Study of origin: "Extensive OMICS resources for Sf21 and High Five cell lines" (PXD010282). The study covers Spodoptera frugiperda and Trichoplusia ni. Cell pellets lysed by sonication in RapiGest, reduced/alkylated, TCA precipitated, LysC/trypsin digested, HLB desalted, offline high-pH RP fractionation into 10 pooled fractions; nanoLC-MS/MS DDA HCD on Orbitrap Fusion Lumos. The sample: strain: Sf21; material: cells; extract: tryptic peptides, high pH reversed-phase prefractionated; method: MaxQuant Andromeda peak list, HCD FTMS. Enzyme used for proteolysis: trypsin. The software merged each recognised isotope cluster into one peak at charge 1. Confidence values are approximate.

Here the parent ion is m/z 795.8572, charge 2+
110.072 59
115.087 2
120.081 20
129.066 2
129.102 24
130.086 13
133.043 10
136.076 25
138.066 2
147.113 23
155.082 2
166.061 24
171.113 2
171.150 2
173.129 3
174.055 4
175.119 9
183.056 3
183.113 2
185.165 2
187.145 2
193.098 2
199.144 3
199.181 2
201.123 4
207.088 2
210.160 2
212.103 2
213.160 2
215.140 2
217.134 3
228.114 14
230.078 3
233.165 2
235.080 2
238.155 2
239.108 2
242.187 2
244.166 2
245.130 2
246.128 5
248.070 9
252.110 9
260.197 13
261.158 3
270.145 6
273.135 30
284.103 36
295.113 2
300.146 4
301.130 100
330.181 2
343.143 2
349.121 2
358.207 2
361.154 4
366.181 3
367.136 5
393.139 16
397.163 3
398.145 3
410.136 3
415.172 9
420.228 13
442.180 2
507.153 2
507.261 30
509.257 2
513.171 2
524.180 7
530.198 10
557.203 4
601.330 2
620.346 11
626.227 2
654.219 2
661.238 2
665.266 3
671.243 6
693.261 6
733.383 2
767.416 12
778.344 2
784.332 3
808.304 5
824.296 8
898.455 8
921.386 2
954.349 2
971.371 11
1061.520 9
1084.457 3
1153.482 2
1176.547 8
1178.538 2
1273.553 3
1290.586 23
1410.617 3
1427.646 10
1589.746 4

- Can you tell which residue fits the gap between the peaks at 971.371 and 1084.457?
  Gap: 113.086 | Match: leucine or isoleucine (L/I) | Residue mass: 113.084

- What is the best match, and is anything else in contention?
  YHNDYMFISC[Carbamidomethyl]IK, probability 0.99

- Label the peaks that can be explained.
  147.113: y1
260.197: y2
420.228: y3
507.261: y4
620.346: y5
767.416: y6
898.455: y7
1061.520: y8
1176.547: y9
1290.586: y10
1427.646: y11
301.130: b2
415.172: b3
530.198: b4
693.261: b5
824.296: b6
971.371: b7
1084.457: b8
129.102: y1-H2O
130.086: y1-NH3
242.187: y2-H2O
1273.553: y10-NH3
1410.617: y11-NH3
397.163: b3-H2O
398.145: b3-NH3
513.171: b4-NH3
954.349: b7-NH3
1153.482: b9-H2O
273.135: a2
665.266: a5
173.129: int(IS-CO)
183.113: int(IS-H2O)
201.123: int(IS)
230.078: int(ND)
233.165: int(FI-CO)
248.070: int(SC[Carbamidomethyl])
252.110: int(HN)
261.158: int(FI)
295.113: int(YM)
343.143: int(ISC[Carbamidomethyl]-H2O)
361.154: int(ISC[Carbamidomethyl])
367.136: int(HND)
393.139: int(NDY)
410.136: int(DYM)
442.180: int(YMF)
524.180: int(NDYM)
557.203: int(DYMF)
110.072: imm(H)
120.081: imm(F)
133.043: imm(C(cam))
136.076: imm(Y)

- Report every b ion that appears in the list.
  b2, b3, b4, b5, b6, b7 and b8.

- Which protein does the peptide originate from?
  Serine/threonine-protein phosphatase 2A activator (LOC118262483, A0A9R0EF00, Spodoptera frugiperda), residues 274 to 285.

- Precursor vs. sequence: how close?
  The calculated m/z is 795.8576, so the error is -0.5 ppm.